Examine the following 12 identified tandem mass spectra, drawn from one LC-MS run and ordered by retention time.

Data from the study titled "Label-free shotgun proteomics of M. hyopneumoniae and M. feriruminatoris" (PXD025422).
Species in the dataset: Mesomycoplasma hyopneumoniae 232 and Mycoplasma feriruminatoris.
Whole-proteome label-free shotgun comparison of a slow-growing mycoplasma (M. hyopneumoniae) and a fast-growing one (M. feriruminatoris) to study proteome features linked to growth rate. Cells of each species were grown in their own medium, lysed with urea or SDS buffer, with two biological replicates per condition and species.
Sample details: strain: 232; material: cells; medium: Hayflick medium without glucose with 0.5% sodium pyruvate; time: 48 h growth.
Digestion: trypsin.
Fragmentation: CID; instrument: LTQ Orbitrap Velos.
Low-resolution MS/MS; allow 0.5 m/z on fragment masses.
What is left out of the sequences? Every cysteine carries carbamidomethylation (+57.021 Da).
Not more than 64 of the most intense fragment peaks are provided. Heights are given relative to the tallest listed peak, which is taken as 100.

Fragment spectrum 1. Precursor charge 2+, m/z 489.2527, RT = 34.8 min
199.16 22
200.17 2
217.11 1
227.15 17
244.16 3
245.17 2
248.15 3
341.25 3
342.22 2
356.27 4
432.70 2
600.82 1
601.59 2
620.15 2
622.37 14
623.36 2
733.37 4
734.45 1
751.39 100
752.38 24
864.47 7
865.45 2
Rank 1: IIEMNETK
Assignment confidence: almost certain, 99%
Molecular formula: C41H72N10O15S
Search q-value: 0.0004
Source protein: Transcription termination/antitermination protein NusG (nusG, Q5ZZQ0)
Peak labels: y2 at 248.15; y5 at 622.37; y6 at 751.39; y7 at 864.47; y7++ at 432.70; b2 at 227.15; b3 at 356.27; y6-H2O at 733.37; a2 at 199.16; y5 isotope at 623.36; y6 isotope at 752.38; y7 isotope at 865.45

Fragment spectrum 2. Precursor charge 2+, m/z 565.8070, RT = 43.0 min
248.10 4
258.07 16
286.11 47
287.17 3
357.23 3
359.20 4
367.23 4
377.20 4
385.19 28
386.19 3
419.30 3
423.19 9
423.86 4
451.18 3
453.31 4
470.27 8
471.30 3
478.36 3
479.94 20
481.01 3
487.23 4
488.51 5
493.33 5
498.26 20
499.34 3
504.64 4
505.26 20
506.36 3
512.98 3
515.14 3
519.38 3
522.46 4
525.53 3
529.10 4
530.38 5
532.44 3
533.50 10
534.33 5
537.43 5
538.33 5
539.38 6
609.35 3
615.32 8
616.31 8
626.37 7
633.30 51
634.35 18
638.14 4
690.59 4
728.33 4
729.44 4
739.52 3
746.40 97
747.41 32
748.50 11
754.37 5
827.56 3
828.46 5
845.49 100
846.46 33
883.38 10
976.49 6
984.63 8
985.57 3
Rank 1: DGIVLQQETK
Assignment confidence: almost certain, 99%
Molecular formula: C48H83N13O18
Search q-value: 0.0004
Source protein: Lipase-esterase (lip3, Q601F4)
Peak labels: y2 at 248.10; y3 at 377.20; y4 at 505.26; y5 at 633.30; y6 at 746.40; y7 at 845.49; y7++ at 423.19; y8++ at 479.94; b3 at 286.11; b4 at 385.19; b5 at 498.26; b6 at 626.37; b7 at 754.37; b8 at 883.38; b9 at 984.63; y3-H2O at 359.20; y4-H2O at 487.23; y5-H2O at 615.32; y5-NH3 at 616.31; y6-H2O at 728.33; y7-NH3 at 828.46; b4-H2O at 367.23; b6-NH3 at 609.35; a3 at 258.07; a4 at 357.23; a5 at 470.27; b4 isotope at 386.19; b5 isotope at 499.34; y4 isotope at 506.36; y5 isotope at 634.35; y6 isotope at 747.41; y7 isotope at 846.46; b9 isotope at 985.57

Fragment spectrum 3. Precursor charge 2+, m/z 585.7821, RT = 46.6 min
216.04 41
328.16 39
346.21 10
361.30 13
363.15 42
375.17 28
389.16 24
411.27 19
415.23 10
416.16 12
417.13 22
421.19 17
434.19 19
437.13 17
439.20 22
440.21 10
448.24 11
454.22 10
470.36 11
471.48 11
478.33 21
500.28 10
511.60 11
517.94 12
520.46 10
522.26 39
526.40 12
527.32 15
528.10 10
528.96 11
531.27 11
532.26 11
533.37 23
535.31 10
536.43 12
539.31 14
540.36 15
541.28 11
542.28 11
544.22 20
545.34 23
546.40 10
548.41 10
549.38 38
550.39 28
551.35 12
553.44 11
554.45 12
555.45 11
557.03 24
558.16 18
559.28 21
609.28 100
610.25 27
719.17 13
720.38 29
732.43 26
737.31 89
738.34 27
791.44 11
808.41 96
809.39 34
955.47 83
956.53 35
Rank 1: TNFAQSFNNK
Assignment confidence: almost certain, 99%
Molecular formula: C51H75N15O17
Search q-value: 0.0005
Source protein: DNA polymerase III subunit gamma/tau (dnaX, Q601S8)
Peak labels: y3 at 375.17; y4 at 522.26; y5 at 609.28; y6 at 737.31; y7 at 808.41; y8 at 955.47; y8++ at 478.33; y9++ at 535.31; b2 at 216.04; b3 at 363.15; b4 at 434.19; b3-NH3 at 346.21; b4-H2O at 416.16; b4-NH3 at 417.13; b5-H2O at 544.22; y5 isotope at 610.25; y6 isotope at 738.34; y7 isotope at 809.39; y8 isotope at 956.53

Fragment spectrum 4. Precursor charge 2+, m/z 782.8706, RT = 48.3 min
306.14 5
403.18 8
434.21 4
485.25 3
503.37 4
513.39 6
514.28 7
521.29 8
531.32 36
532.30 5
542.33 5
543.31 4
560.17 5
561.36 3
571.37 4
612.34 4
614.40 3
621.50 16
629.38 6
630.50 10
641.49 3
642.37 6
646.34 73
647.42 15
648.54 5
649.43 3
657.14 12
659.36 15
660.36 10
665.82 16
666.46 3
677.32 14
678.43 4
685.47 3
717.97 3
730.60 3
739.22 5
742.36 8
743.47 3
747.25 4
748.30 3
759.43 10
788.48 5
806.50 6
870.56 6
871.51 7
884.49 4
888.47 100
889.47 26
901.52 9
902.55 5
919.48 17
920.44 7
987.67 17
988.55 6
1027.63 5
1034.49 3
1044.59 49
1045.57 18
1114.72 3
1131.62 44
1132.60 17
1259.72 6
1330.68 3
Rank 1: SFAQSGVEIDQNNR
Assignment confidence: almost certain, 99%
Molecular formula: C64H101N21O25
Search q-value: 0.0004
Source protein: DNA-directed RNA polymerase subunit beta (rpoB, Q5ZZS1)
Peak labels: y3 at 403.18; y4 at 531.32; y5 at 646.34; y6 at 759.43; y7 at 888.47; y8 at 987.67; y9 at 1044.59; y10 at 1131.62; y11++ at 630.50; y12 at 1330.68; y12++ at 665.82; b3 at 306.14; b4 at 434.21; b5 at 521.29; b7 at 677.32; b8 at 806.50; b9 at 919.48; b10 at 1034.49; y4-H2O at 513.39; y5-NH3 at 629.38; y6-NH3 at 742.36; y7-H2O at 870.56; y7-NH3 at 871.51; y9-NH3 at 1027.63; y11-H2O++ at 621.50; y12-H2O++ at 657.14; b5-H2O at 503.37; b7-H2O at 659.36; b8-H2O at 788.48; b9-H2O at 901.52; y4 isotope at 532.30; y5 isotope at 647.42; b7 isotope at 678.43; y6-NH3 isotope at 743.47; y7 isotope at 889.47; b9 isotope at 920.44; y8 isotope at 988.55; y9 isotope at 1045.57; y10 isotope at 1132.60

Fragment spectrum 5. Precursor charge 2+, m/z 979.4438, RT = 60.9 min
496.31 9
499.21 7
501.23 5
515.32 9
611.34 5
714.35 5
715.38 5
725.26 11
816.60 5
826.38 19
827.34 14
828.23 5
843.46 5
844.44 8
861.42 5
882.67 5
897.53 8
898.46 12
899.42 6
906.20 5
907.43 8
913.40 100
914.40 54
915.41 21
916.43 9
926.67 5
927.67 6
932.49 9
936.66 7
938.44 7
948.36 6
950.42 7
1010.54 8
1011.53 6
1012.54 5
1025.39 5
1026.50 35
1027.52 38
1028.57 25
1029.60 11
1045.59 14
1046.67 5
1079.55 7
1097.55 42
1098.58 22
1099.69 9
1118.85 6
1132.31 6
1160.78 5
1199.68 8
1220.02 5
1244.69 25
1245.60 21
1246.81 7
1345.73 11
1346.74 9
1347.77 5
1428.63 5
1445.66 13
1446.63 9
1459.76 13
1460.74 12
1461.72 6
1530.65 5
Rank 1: SPENANTFAISTNDYEGK
Assignment confidence: almost certain, 99%
Molecular formula: C83H124N22O33
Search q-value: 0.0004
Source protein: DUF31 domain-containing protein (mhp650, Q5ZZQ7)
Peak labels: y4 at 496.31; y5 at 611.34; y6 at 725.26; y7 at 826.38; y8 at 913.40; y9 at 1026.50; y10 at 1097.55; y11 at 1244.69; y12 at 1345.73; y13 at 1459.76; b5 at 499.21; b7 at 714.35; b8 at 861.42; b9 at 932.49; b10 at 1045.59; y10-H2O at 1079.55; b8-H2O at 843.46; b8-NH3 at 844.44; b10-H2O at 1027.52; b14-NH3 at 1445.66; y8 isotope at 914.40; b10 isotope at 1046.67; y10 isotope at 1098.58; y11 isotope at 1245.60; y12 isotope at 1346.74; b14-NH3 isotope at 1446.63; y13 isotope at 1460.74

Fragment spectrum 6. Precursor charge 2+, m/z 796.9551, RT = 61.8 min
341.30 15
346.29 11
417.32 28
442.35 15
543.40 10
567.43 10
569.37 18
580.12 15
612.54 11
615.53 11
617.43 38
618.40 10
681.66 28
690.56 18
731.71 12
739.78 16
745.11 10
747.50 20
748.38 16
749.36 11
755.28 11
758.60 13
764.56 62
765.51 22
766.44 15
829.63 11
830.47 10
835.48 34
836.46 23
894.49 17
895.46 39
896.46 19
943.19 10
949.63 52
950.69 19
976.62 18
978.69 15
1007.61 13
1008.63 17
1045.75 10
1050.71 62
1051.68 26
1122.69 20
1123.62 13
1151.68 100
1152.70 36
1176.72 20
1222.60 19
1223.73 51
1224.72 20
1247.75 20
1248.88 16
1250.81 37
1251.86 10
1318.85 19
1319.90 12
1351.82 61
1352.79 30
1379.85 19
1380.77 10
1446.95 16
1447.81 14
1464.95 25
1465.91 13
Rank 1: KLTVTTNAFSIAAQK
Assignment confidence: almost certain, 99%
Molecular formula: C71H121N19O22
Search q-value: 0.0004
Source protein: Large ribosomal subunit protein uL15 (rplO, Q601J6)
Peak labels: y3 at 346.29; y4 at 417.32; y6 at 617.43; y7 at 764.56; y8 at 835.48; y9 at 949.63; y10 at 1050.71; y11 at 1151.68; y12 at 1250.81; y13 at 1351.82; y14 at 1464.95; b4 at 442.35; b5 at 543.40; b7 at 758.60; b8 at 829.63; b9 at 976.62; b11 at 1176.72; b12 at 1247.75; b13 at 1318.85; b14 at 1446.95; y7-NH3 at 747.50; b10-H2O at 1045.75; y6 isotope at 618.40; y7 isotope at 765.51; y8 isotope at 836.46; y9 isotope at 950.69; y10 isotope at 1051.68; y11 isotope at 1152.70; b12 isotope at 1248.88; y12 isotope at 1251.86; b13 isotope at 1319.90; y13 isotope at 1352.79; b14 isotope at 1447.81; y14 isotope at 1465.91

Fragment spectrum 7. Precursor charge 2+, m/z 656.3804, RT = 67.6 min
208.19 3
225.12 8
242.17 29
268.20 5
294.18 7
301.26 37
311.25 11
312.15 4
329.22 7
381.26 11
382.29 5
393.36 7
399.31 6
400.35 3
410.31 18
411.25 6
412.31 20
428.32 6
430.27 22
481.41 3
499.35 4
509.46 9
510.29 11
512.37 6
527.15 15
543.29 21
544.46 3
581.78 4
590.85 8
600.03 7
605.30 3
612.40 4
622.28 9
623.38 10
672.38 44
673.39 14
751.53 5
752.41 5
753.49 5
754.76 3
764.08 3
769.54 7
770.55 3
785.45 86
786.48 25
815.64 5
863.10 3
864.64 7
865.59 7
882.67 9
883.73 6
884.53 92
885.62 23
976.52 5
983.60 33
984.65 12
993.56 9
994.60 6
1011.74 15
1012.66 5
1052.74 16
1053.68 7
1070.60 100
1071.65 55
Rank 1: LQSVVIEIEPGK
Assignment confidence: almost certain, 99%
Molecular formula: C59H102N14O19
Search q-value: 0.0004
Source protein: Pyruvate kinase (pyk, Q601E7)
Peak labels: y4 at 430.27; y5 at 543.29; y6 at 672.38; y7 at 785.45; y7++ at 393.36; y8 at 884.53; y9 at 983.60; y10 at 1070.60; y11++ at 600.03; b2 at 242.17; b3 at 329.22; b4 at 428.32; b7 at 769.54; b8 at 882.67; b9 at 1011.74; y4-H2O at 412.31; b2-NH3 at 225.12; b3-H2O at 311.25; b4-H2O at 410.31; b5-H2O at 509.46; b5-NH3 at 510.29; b6-NH3 at 623.38; b7-H2O at 751.53; b7-NH3 at 752.41; b8-H2O at 864.64; b8-NH3 at 865.59; b9-H2O at 993.56; a5 at 499.35; a6 at 612.40; y3 or a3 at 301.26; y5 isotope at 544.46; y6 isotope at 673.39; b7 isotope at 770.55; y7 isotope at 786.48; b8 isotope at 883.73; y8 isotope at 885.62; y9 isotope at 984.65; b9 isotope at 1012.66; y10 isotope at 1071.65

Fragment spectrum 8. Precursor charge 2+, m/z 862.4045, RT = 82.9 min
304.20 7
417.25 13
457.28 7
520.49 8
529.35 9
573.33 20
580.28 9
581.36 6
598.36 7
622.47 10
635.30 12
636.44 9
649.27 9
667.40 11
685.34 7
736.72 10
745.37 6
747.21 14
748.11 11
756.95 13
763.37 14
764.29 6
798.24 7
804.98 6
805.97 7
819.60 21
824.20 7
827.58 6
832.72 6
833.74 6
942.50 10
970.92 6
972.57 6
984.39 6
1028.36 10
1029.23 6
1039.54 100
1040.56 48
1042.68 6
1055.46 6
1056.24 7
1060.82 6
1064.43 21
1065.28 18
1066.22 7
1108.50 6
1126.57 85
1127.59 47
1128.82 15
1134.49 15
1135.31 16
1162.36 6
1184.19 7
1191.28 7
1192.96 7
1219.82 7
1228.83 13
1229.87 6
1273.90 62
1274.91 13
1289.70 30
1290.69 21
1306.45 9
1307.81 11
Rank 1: SFSLYSPSGYWAGSSK
Assignment confidence: highly likely, 90%
Molecular formula: C80H110N18O25
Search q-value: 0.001
Source protein: ABC3 transporter permease C-terminal domain-containing protein (mhp452, Q600K3)
Peak labels: y6 at 635.30; y9 at 942.50; y10 at 1039.54; y10++ at 520.49; y11 at 1126.57; y12 at 1289.70; y14++ at 745.37; b5 at 598.36; b6 at 685.34; y11-H2O at 1108.50; b4-H2O at 417.25; b5-H2O at 580.28; b6-H2O at 667.40; y10 isotope at 1040.56; y11 isotope at 1127.59; y12 isotope at 1290.69

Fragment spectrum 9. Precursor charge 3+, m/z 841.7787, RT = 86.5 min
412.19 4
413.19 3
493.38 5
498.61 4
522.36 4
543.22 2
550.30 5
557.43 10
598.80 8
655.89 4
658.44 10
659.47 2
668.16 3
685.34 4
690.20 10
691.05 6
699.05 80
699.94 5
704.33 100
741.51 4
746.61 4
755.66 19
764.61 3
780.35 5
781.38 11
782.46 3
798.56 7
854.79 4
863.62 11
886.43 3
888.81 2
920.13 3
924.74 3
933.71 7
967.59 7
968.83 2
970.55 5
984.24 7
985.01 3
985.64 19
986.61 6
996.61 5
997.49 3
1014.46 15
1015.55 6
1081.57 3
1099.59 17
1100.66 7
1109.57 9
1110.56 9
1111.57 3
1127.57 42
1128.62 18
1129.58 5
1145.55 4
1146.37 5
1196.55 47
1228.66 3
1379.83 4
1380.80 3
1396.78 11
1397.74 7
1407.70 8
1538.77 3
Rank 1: QSEILNISEIPAENPTETPIISK
Assignment confidence: highly likely, 90%
Molecular formula: C110H183N27O40
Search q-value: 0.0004
Source protein: Small ribosomal subunit protein uS2 (rpsB, Q601Z3)
Peak labels: y5 at 557.43; y6 at 658.44; y9 at 985.64; y9++ at 493.38; y10 at 1099.59; y10++ at 550.30; y11 at 1228.66; y13 at 1396.78; y13++ at 699.05; y14++ at 755.66; y16++ at 863.62; y17++ at 920.13; b6 at 685.34; b7 at 798.56; b9 at 1014.46; b10 at 1127.57; b14 at 1538.77; y9-H2O at 967.59; b7-NH3 at 781.38; b9-H2O at 996.61; b10-H2O at 1109.57; b13-NH3 at 1407.70; b13-H2O++ at 704.33; y13-H2O++ or y13-NH3++ at 690.20; y6 isotope at 659.47; b7-NH3 isotope at 782.46; y9 isotope at 986.61; b9 isotope at 1015.55; y10 isotope at 1100.66; b10 isotope at 1128.62; y13 isotope at 1397.74

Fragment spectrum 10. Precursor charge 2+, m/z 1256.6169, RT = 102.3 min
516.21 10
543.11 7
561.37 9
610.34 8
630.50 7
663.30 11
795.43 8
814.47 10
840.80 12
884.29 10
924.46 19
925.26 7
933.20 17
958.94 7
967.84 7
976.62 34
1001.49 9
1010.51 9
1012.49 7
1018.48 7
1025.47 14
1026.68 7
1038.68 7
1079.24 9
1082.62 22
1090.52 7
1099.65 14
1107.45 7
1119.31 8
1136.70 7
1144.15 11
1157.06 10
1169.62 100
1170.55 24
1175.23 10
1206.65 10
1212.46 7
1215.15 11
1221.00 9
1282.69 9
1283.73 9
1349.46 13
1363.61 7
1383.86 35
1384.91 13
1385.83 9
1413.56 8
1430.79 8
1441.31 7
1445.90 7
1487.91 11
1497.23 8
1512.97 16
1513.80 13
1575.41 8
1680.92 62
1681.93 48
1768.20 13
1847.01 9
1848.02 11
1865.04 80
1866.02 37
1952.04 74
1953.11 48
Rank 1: QADFVSPSPAETISGTFNFLGAQK
Assignment confidence: almost certain, 99%
Molecular formula: C113H170N28O37
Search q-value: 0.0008
Source protein: Acyl carrier protein phosphodiesterase (acpD, Q600K2)
Peak labels: y5 at 516.21; y6 at 663.30; y8 at 924.46; y9 at 1025.47; y10 at 1082.62; y11 at 1169.62; y12 at 1282.69; y13 at 1383.86; y14 at 1512.97; y16 at 1680.92; y18 at 1865.04; y18++ at 933.20; y19 at 1952.04; y19++ at 976.62; y21++ at 1099.65; y22++ at 1157.06; b5 at 561.37; b14 at 1430.79; b15 at 1487.91; y18-H2O at 1847.01; y18-NH3 at 1848.02; y19-H2O++ at 967.84; y21-H2O++ at 1090.52; b5-H2O at 543.11; b6-H2O at 630.50; b8-H2O at 814.47; b12-H2O at 1212.46; y8 isotope at 925.26; y11 isotope at 1170.55; y13 isotope at 1384.91; y14 isotope at 1513.80; y16 isotope at 1681.93; y18 isotope at 1866.02; y19 isotope at 1953.11

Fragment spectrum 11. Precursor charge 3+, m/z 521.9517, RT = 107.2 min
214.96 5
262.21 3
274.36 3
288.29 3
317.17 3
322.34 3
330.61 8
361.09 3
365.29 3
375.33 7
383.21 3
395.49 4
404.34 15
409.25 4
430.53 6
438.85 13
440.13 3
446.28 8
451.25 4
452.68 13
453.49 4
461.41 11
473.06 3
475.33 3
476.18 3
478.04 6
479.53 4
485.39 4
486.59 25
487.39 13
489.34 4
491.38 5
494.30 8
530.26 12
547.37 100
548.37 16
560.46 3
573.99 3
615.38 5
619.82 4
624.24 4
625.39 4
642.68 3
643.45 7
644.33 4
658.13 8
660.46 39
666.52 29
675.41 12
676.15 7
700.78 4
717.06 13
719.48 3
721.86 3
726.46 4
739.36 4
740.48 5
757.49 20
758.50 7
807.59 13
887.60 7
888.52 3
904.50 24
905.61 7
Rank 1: ITWELNFLTEGIK
Assignment confidence: almost certain, 99%
Molecular formula: C74H114N16O21
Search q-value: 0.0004
Source protein: Elongation factor P (efp, Q600M5)
Peak labels: y4 at 446.28; y5 at 547.37; y6 at 660.46; y6++ at 330.61; y7 at 807.59; y7++ at 404.34; y8++ at 461.41; y11++ at 675.41; b4 at 530.26; b6 at 757.49; b7 at 904.50; y11-H2O++ at 666.52; y12-H2O++ at 717.06; y5 isotope at 548.37; b6 isotope at 758.50; b7 isotope at 905.61

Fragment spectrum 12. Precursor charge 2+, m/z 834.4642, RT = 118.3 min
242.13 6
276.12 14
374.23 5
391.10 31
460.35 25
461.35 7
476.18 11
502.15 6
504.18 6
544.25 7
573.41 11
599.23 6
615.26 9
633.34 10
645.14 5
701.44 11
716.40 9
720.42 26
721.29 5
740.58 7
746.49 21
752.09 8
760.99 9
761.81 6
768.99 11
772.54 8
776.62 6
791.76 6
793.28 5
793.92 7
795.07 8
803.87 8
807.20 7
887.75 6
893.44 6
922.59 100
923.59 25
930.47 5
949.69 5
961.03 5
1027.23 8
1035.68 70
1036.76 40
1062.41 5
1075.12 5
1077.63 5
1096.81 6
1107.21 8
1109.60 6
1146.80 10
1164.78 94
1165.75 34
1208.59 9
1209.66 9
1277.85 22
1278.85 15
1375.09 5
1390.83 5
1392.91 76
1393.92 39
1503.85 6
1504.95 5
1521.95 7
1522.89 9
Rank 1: FQDIELTTFISLIK
Assignment confidence: almost certain, 99%
Molecular formula: C79H126N16O23
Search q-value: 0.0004
Source protein: DJ-1/PfpI domain-containing protein (mhp127, Q601S4)
Peak labels: y4 at 460.35; y5 at 573.41; y6 at 720.42; y8 at 922.59; y9 at 1035.68; y10 at 1164.78; y11 at 1277.85; y12 at 1392.91; y13++ at 760.99; b2 at 276.12; b3 at 391.10; b4 at 504.18; b5 at 633.34; b6 at 746.49; b10 at 1208.59; b13 at 1521.95; y2-H2O at 242.13; y10-H2O at 1146.80; y13-H2O++ at 752.09; b3-NH3 at 374.23; b5-H2O at 615.26; b8-H2O at 930.47; b9-H2O at 1077.63; b12-H2O at 1390.83; a4 at 476.18; y4 isotope at 461.35; y6 isotope at 721.29; y8 isotope at 923.59; y9 isotope at 1036.76; y10 isotope at 1165.75; y11 isotope at 1278.85; y12 isotope at 1393.92